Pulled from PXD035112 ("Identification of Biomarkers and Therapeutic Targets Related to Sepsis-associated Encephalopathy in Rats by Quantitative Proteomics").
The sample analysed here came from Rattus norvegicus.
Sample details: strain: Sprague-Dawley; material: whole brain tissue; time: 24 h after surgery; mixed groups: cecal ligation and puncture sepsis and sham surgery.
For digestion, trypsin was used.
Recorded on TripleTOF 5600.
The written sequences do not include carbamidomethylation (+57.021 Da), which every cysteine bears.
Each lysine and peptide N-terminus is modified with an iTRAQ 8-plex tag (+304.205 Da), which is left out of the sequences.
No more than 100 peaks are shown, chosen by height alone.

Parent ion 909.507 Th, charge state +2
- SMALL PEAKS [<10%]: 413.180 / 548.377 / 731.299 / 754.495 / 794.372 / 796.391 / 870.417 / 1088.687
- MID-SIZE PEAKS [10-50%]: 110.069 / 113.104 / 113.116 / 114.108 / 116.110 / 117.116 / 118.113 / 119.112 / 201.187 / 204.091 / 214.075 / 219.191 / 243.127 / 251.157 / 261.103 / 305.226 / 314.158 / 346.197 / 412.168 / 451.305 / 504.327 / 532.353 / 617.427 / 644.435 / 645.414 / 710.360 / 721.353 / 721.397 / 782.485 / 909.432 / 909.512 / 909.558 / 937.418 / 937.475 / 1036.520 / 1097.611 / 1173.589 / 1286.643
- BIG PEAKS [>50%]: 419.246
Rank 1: NLLHVTDTGVGMTR
Confidence in the match: 90%
Competing matches: none
PTMs: only the fixed ones
Calculated mass: 1816.9772 Da
Intensity explained: 48%
Cleavages seen: 6 of 13
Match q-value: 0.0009
Source protein: Endoplasmin (Hsp90b1, Q66HD0)
Protein's organism: Rattus norvegicus
Peak identities:
110.069  imm H
113.104  reporter ion
113.116  reporter ion
114.108  reporter ion
116.110  reporter ion
117.116  reporter ion
118.113  reporter ion
119.112  reporter ion
419.246  b1+
617.427  a3+
645.414  b3+
721.353  y7+
782.485  b4+
937.418  y9+
1036.520  y10+
1097.611  b7+
1173.589  y11+
1286.643  y12+